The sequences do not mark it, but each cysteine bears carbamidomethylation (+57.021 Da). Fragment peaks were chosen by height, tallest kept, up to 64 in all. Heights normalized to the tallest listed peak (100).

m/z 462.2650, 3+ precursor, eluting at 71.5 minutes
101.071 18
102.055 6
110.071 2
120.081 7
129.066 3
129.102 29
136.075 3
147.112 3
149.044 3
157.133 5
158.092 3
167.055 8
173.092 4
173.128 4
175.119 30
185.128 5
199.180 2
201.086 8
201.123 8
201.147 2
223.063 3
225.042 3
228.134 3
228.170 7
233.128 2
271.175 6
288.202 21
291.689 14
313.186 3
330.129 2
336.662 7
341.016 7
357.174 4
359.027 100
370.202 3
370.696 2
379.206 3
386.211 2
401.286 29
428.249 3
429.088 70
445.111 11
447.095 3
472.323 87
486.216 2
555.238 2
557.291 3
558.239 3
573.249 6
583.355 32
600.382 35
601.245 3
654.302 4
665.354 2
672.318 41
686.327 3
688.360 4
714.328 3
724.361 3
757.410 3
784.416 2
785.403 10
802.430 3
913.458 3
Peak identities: 175.12 y1 | 288.20 y2 | 401.29 y3 | 201.15 y3^2+ | 472.32 y4 | 600.38 y5 | 228.17 b2 | 428.25 b4 | 557.29 b5 | 672.32 b6 | 336.66 b6^2+ | 785.40 b7 | 913.46 b8 | 158.09 y1-NH3 | 271.18 y2-NH3 | 583.36 y5-NH3 | 654.30 b6-H2O | 757.41 a7 | 157.13 int AL-CO | 173.09 int AE-CO | 185.13 int AL | 201.09 int AE | 313.19 int LQA | 330.13 int AEE | 357.17 int DLQ | 486.22 int EDLQ | 101.07 imm. Q | 102.06 imm. E
Candidate: VKAEEDLQALIR - confident
PTMs: none
Elemental formula: C60H105N17O20
Calculated monoisotopic mass: 1383.7722 Da
Intensity explained: 54%
Order taken from the database: V1-K2, A3-E4

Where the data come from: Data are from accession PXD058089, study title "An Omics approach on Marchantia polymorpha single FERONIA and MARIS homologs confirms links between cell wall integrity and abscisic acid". This one is from Marchantia polymorpha. Digestion was done with trypsin. MS/MS on Q Exactive Plus, fragmentation by HCD.